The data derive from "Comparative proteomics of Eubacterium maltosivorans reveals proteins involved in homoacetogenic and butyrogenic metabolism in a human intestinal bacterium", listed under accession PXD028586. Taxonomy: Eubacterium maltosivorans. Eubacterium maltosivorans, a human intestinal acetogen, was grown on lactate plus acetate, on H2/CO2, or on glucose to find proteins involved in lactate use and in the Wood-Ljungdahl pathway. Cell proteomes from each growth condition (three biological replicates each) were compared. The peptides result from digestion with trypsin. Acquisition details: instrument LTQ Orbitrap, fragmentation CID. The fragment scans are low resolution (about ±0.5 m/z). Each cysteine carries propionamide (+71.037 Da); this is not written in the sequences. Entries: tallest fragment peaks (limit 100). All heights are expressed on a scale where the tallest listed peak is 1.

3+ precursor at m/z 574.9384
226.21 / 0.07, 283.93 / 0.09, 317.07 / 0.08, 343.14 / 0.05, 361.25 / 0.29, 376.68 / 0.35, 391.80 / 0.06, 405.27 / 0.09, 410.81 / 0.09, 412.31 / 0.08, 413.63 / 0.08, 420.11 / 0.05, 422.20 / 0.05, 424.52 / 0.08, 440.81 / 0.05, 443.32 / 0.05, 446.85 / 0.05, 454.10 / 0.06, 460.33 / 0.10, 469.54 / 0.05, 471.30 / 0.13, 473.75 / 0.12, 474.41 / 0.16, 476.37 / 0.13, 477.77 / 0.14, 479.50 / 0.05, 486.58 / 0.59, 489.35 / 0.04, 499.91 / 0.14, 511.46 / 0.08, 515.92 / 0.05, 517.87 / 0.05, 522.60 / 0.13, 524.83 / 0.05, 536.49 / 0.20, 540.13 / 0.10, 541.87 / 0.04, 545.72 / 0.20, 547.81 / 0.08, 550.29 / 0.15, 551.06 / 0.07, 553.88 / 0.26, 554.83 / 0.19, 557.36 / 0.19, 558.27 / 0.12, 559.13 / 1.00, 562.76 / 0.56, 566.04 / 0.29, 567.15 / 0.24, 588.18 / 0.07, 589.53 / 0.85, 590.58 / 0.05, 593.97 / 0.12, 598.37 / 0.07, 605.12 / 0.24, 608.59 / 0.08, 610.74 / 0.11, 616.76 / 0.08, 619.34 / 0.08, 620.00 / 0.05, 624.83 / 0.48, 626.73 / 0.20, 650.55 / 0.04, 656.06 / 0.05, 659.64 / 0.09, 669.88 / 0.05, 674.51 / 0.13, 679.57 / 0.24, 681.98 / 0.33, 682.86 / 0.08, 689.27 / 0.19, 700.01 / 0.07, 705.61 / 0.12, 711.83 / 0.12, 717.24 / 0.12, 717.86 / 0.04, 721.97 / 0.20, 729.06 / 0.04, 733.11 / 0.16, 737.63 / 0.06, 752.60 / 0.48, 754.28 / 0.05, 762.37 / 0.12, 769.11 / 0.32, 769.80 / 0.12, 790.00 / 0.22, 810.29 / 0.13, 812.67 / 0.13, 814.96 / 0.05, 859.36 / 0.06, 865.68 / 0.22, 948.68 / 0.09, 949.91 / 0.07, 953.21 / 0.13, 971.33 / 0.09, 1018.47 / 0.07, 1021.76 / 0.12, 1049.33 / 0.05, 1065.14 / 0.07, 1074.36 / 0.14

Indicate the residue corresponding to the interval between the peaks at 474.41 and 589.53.
The residue matching the gap of 115.12 is aspartate (D), residue mass 115.03.

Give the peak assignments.
361.25 [y3] | 474.41 [y4] | 589.53 [y5] | 752.60 [y6] | 865.68 [y7] | 769.11 [y12++] | 486.58 [b8++] | 681.98 [b11++] | 559.13 [b9-H2O++] | 590.58 [y5 isotope]

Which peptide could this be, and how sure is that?
DANKEWNLYDLADR
Chance of being right: 99%

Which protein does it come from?
Glutamate decarboxylase (CPZ25_017700, A0A4P9CDW7), residues 386 to 399.

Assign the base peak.
Identity of m/z 559.13: b9-H2O++ - the first 9 residues (DANKEWNLY), charge 2+ after loss of water.

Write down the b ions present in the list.
b8 and b11.

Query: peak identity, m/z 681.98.
The peak at m/z 681.98 belongs to b11++, i.e. the first 11 residues (DANKEWNLYDL), charge 2+.